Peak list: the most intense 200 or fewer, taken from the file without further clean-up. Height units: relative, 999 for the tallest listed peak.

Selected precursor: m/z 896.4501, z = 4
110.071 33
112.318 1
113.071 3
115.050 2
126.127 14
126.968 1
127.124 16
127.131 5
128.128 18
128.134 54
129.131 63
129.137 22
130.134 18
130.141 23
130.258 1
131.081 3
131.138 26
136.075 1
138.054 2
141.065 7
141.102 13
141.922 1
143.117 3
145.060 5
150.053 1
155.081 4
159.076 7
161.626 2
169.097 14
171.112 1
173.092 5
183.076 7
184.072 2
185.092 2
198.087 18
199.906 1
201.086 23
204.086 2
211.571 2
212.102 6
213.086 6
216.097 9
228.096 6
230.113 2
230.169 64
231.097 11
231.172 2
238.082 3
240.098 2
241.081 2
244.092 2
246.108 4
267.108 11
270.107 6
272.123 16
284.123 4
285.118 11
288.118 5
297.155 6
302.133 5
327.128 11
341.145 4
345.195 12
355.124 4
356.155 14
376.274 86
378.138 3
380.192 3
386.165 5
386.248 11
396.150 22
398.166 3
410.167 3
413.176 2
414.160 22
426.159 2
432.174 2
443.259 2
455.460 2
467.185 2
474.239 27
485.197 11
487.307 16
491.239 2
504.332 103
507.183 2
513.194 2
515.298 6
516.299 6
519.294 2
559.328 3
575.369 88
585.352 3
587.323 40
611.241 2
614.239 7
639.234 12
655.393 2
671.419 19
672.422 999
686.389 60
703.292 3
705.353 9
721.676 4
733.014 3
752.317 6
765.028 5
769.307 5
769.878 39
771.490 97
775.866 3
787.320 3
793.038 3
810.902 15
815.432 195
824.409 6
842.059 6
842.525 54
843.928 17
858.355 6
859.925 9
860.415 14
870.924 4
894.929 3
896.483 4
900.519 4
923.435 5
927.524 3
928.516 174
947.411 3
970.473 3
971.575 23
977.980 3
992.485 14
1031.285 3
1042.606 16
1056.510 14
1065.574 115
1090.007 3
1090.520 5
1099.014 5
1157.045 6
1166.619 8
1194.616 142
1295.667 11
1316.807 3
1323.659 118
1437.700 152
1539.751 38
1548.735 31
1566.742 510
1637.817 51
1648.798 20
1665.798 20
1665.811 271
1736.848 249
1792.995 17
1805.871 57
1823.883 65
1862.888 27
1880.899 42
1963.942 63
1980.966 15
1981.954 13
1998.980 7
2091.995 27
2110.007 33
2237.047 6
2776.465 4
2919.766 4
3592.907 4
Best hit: [+229.1629]-DEIVEIHEENEVASGTQSGGTEAEAVPAQK[+229.1629] [almost certain]
PTMs: a TMT 6/10/11-plex tag on the N-terminus and a TMT 6/10/11-plex tag on K30
Backbone bonds with an ion: 25 of 29
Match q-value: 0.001
Source protein: A-kinase anchor protein 12 (AKAP12, Q02952)
Location: 1189-1218
Organism: Homo sapiens
Neutral mass: 3581.771 Da
Residues the ladder does not order: T16-Q17, G19-E22
Peak labels: imm(H) 110.071; int(GG) 115.050; reporter ion 126.127; reporter ion 127.124; reporter ion 127.131; reporter ion 128.128; reporter ion 128.134; reporter ion 129.131; reporter ion 129.137; reporter ion 130.134; reporter ion 130.141; int(AS-CO) 131.081; reporter ion 131.138; int(AS-H2O) 141.065; int(PA-CO) 141.102; int(VA-CO) 143.117; int(SG) 145.060; int(AS) 159.076; int(PA) 169.097; int(VA) 171.112; int(EA-CO) 173.092; int(EA-H2O) 183.076; int(QS-H2O) 198.087; int(EA) 201.086; int(TQ-H2O) 212.102; int(TE-H2O) 213.086; int(QS) 216.097; int(SGT-H2O) 228.096; int(TQ) 230.113; cleaved tag 230.169; int(TE) 231.097; cleaved tag iso1 231.172; int(EN) 244.092; int(SGT) 246.108; int(HE) 267.108; int(GTE-H2O) 270.107; int(AEA) 272.123; int(TEA-H2O) 284.123; int(GTE) 288.118; int(PAQ) 297.155; int(TEA) 302.133; b1+ 345.195; y1+ 376.274; int(HEE-H2O) 378.138; int(EIH) 380.192; y5++ 386.248; int(HEE) 396.150; b2+ 474.239; y2-NH3+ 487.307; y2+ 504.332; a3+ 559.328; y3+ 575.369; b3+ 587.323; y4-NH3+ 655.393; y4+ 672.422; b4+ 686.389; y5+ 771.490; b5+ 815.432; b12-H2O++ 824.409; y6+ 842.525; b13-H2O++ 859.925; b13-NH3++ 860.415; a6+ 900.519; b6+ 928.516; y7+ 971.575; y8+ 1042.606; b7+ 1065.574; b18++ 1099.014; a8+ 1166.619; b8+ 1194.616; a9+ 1295.667; b9+ 1323.659; b10+ 1437.700; b11-H2O+ 1548.735; b11+ 1566.742; a12+ 1637.817; b12-NH3+ 1648.798; b12+ 1665.811; b13+ 1736.848; b14-H2O+ 1805.871; b14+ 1823.883; b15-H2O+ 1862.888; b15+ 1880.899; b16-H2O+ 1963.942; b17-H2O+ 2091.995; b17+ 2110.007; b19-NH3+ 2237.047

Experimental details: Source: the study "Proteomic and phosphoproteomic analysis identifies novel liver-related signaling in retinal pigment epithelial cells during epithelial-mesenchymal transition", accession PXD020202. Sample organism: Homo sapiens. Sample conditions: strain: hiPSC-derived retinal pigment epithelium (from IMR-90 fibroblast iPSCs); material: cells. The proteins underwent trypsin digestion. The mass spectrometer used for acquisition was Q Exactive. The software merged each recognised isotope cluster into one peak at charge 1.